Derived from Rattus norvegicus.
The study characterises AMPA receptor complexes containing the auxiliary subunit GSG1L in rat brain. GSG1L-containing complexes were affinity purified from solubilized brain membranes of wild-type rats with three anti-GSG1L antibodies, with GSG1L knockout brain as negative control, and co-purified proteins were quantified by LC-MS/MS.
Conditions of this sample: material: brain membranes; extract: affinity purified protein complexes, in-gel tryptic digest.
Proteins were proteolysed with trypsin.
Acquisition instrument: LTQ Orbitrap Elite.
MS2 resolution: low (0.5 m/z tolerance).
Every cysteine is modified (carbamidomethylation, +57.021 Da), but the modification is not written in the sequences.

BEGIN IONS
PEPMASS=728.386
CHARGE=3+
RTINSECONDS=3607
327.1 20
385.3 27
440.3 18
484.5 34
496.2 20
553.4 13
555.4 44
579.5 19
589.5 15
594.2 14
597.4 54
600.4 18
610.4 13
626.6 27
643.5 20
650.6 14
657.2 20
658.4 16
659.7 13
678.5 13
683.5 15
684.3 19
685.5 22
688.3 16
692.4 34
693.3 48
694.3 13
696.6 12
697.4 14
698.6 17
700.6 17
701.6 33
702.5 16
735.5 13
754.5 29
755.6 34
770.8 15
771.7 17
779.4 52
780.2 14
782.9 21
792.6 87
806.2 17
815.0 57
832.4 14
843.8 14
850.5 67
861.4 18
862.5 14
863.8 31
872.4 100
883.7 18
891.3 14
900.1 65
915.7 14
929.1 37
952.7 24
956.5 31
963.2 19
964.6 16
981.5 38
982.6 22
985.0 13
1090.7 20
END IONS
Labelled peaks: y3 +IPR (385.3), y4 +V (484.5), y5 +A (555.4), y6 +A (626.6), y7 +E (755.6), y8 +Q (883.7), y15²⁺ (792.6), y16²⁺ +C (872.4), y17²⁺ +L (929.1), y18²⁺ +A (964.6), b3 +(+27.99)-NLA (327.1), b4 +L (440.3), b5 +C (600.4), b6 +P (697.4), b10 (1090.7), b14²⁺ (779.4), b15²⁺ +A (815.0), b16²⁺ +A (850.5), b17²⁺ +V (900.1), b18²⁺ +I (956.5), b15-H2O²⁺ (806.2)
Matches:
- (+27.99)-NLALCPANHAPLQEAAVIPR (confidence 0.80)
Measured neutral mass: 2182.136 Da